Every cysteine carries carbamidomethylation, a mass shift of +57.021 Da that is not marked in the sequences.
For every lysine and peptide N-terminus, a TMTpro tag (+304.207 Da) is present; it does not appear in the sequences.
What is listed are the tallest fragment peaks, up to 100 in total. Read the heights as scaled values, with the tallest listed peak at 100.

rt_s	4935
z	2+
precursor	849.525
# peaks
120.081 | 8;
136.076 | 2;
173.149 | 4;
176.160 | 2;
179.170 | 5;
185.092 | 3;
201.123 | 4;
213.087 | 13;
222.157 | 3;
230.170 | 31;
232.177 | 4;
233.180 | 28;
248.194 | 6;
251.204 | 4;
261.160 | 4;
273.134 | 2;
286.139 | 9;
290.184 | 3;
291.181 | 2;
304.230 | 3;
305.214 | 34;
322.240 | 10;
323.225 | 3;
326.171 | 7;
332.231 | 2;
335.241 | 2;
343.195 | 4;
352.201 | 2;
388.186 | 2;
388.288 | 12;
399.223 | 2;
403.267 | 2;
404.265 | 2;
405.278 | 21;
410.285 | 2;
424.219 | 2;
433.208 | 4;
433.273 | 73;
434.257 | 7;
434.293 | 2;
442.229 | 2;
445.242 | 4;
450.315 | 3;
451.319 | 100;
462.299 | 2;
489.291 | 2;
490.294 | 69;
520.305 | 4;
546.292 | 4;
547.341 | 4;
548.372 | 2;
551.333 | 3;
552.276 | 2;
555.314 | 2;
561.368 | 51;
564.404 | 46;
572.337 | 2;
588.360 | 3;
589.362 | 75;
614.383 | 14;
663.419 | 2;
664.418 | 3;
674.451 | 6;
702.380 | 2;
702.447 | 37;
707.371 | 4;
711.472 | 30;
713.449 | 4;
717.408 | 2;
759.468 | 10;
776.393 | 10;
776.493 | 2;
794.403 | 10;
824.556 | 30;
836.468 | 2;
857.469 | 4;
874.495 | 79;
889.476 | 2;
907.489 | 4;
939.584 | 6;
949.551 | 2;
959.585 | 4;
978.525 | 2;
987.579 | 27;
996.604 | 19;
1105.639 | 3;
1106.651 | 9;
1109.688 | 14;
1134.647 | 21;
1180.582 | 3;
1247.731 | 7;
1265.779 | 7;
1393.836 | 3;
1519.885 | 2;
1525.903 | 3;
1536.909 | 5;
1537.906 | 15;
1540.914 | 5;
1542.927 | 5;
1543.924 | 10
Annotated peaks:
- 120.081: imm. F
- 261.160: internal-LF
- 286.139: internal-LGD
- 305.214: intact tag
- 399.223: internal-LGDL
- 405.278: a1+
- 433.208: internal-GDLF
- 433.273: b1+
- 434.293: y1-NH3+
- 451.319: y1+
- 462.299: a2+
- 490.294: b2+
- 561.368: a3+
- 564.404: y2+
- 572.337: b3-NH3+
- 589.362: b3+
- 674.451: a4+
- 702.447: b4+
- 711.472: y3+
- 759.468: b5+
- 824.556: y4+
- 857.469: b6-NH3+
- 874.495: b6+
- 939.584: y5+
- 959.585: a7+
- 987.579: b7+
- 996.604: y6+
- 1106.651: a8+
- 1109.688: y7+
- 1134.647: b8+
- 1247.731: b9+
- 1265.779: y9+
Plausible peptides:
1. QGVLGDLFLK, confident, 99%
Modifications: only the fixed ones | Matched intensity: 71% | Measured neutral mass: 1697.035 Da | Order not shown by the fragments: none

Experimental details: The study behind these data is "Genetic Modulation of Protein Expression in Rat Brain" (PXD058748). Sampled organism(s): Rattus norvegicus. Conditions of this sample: material: whole brain. The sample was digested using trypsin. Instrument: Orbitrap Fusion; fragmentation: HCD.